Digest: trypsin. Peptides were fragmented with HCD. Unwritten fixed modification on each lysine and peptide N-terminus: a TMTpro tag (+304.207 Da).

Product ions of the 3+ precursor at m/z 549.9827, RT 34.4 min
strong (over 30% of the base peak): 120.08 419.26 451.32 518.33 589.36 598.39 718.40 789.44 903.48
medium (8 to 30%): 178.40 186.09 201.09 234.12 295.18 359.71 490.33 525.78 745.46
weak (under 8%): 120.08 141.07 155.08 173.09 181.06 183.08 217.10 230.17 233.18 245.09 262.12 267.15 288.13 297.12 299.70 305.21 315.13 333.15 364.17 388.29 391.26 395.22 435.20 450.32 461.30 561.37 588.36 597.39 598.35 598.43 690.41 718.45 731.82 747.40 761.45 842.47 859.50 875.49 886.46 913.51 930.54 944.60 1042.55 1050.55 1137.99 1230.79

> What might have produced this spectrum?
NVAEANFFK, confident, 99%

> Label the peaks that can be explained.
y1 = 451.32 | y2 = 598.39 | y2(2+) = 299.70 | y3 = 745.46 | y4 = 859.50 | y5 = 930.54 | b1 = 419.26 | b2 = 518.33 | b3 = 589.36 | b4 = 718.40 | b5 = 789.44 | b6 = 903.48 | b7 = 1050.55 | y4-NH3 = 842.47 | y5-NH3 = 913.51 | y6-NH3 = 1042.55 | b6-NH3 = 886.46 | a1 = 391.26 | a2 = 490.33 | a3 = 561.37 | a4 = 690.41 | a5 = 761.45 | a6 = 875.49 | internal-AE-CO = 173.09 | internal-AE-H2O = 183.08 | internal-AN = 186.09 | internal-AE = 201.09 | internal-NF-CO = 234.12 | internal-NF = 262.12 | internal-EAN-H2O = 297.12 | internal-EAN = 315.13 | internal-ANF = 333.15 | imm. F = 120.08 | intact tag = 305.21